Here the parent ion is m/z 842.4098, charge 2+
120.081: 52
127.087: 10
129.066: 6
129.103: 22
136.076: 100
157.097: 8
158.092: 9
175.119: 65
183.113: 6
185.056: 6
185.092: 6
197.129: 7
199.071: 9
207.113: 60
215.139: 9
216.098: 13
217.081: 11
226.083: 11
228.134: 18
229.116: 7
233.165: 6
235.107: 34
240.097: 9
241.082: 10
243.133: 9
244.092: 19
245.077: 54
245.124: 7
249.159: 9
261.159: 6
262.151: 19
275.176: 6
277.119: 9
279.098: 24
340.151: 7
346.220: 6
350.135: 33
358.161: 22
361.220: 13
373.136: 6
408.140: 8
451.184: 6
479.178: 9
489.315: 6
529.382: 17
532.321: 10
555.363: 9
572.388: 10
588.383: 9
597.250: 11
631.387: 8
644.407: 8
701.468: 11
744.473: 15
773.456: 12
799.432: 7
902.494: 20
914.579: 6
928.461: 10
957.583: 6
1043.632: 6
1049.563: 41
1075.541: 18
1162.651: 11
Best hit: no confident match
Neutral mass: 1682.805 Da

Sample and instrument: The protease here was trypsin. Fragmentation was carried out by HCD.